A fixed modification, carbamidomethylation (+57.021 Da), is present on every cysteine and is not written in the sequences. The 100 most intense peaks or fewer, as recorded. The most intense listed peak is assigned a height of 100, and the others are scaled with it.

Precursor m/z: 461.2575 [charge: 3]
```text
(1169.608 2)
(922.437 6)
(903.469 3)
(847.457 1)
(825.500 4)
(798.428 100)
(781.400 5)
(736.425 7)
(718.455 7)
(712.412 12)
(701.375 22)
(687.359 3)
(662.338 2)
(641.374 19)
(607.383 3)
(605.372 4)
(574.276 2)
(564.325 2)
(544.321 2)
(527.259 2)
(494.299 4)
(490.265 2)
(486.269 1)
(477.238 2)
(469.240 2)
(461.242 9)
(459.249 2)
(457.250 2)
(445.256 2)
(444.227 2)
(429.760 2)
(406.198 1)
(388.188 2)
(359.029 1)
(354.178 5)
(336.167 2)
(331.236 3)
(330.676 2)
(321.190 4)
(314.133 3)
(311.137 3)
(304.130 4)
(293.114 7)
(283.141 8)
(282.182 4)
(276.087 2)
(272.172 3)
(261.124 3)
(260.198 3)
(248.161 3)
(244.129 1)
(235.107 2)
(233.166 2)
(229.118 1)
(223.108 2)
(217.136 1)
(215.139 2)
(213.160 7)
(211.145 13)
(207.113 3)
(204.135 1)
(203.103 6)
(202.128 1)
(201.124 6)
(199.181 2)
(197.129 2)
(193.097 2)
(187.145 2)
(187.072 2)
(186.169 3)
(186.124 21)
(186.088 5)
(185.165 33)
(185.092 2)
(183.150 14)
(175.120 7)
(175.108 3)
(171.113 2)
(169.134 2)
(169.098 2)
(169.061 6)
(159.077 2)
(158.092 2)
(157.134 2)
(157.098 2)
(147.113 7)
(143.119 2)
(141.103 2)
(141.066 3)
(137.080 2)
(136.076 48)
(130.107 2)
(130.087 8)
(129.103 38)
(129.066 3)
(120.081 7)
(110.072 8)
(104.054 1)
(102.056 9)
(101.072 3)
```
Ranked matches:
#1 LVADGKPPFANPR (99%)
Modifications: none
Monoisotopic mass: 1380.7514 Da
Explained intensity: 34%
Neutral mass: 1380.751 Da
Order not shown by the fragments: L1-V2, A3-K6, P8-F9, A10-N11
Fragment matches: Imm-F = 120.081 | y1-NH3 = 158.092 | y1 = 175.120 | a2 = 185.165 | a2 M+1 = 186.169 | b2 = 213.160 | y2 = 272.172 | internal-ANP = 283.141 | y4 = 457.250 | b10-NH3++ = 490.265 | internal-PPFAN = 527.259 | y6 = 701.375 | y7-NH3 = 781.400 | y7 = 798.428 | y11 = 1169.608

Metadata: The specimen is from Streptomyces rimosus subsp. rimosus. Experimental condition: material: cells. Proteins were subjected to digestion with trypsin. The measurements were made on Q Exactive HF. The software merged each recognised isotope cluster into one peak at charge 1.